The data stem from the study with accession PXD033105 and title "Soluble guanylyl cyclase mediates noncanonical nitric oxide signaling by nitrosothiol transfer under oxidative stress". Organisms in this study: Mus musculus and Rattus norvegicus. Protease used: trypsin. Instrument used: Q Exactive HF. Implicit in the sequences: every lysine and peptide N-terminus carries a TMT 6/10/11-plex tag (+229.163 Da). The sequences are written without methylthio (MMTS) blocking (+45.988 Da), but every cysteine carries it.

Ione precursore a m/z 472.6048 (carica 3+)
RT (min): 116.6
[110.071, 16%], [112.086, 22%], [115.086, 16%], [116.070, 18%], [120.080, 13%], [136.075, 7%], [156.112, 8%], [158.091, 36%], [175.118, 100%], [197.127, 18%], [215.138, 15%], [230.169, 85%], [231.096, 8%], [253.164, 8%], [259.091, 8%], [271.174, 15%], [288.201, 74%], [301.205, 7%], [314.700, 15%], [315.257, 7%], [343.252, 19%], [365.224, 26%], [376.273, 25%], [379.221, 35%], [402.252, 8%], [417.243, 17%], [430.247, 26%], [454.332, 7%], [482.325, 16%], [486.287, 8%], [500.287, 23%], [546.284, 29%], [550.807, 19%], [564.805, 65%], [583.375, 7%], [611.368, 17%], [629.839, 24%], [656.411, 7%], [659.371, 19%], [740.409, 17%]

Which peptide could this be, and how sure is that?
* LREEIEELR, 99%

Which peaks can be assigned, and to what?
- 112.086: immonium R-NH3
- 158.091: y1-NH3
- 175.118: y1
- 230.169: tag ion
- 231.096: internal EE-CO
- 259.091: internal EE
- 271.174: y2-NH3
- 288.201: y2
- 314.700: b3^2+
- 315.257: a1
- 343.252: b1
- 379.221: b4^2+
- 417.243: y3
- 482.325: b2-NH3
- 500.287: b6^2+
- 546.284: y4
- 564.805: b7^2+
- 611.368: b3-NH3
- 659.371: y5
- 740.409: b4-NH3

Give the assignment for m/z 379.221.
The identity of the m/z 379.221 peak is b4^2+: the first 4 residues (LREE), charge 2+.

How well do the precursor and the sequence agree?
Taking 472.6067 as the calculated m/z, the error equals -4.0 ppm.

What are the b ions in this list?
b1, b3, b4, b6 and b7.

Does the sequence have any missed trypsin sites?
Missed after R2; count 1.